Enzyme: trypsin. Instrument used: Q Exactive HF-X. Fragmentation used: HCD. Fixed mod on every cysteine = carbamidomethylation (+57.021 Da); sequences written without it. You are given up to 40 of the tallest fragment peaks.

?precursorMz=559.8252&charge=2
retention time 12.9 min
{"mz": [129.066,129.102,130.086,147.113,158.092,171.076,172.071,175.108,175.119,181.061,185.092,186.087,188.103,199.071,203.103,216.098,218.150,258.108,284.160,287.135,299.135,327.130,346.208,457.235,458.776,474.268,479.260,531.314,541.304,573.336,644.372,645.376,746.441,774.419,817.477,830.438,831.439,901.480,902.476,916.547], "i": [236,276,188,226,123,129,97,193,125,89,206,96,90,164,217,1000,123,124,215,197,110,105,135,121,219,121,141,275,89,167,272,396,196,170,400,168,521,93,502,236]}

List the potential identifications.
1. TTVASKPSSLK [secure, 99%]

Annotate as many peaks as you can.
y8	817.477
y1-H2O	129.102
y5	531.314
y9	916.547
y1	147.113
y9 2+	458.776
b2	203.103
b3-H2O	284.160
b2-H2O	185.092
y7	746.441
a2	175.108
y1-NH3	130.086
Probably mixed in: TNAGEAVQQAK/2 at m/z 558.79, with b2 216.098, y2 218.150, b3 287.135, y3 346.208, y4 474.268, y5 573.336, y6 644.372, y8 830.438, y9 901.480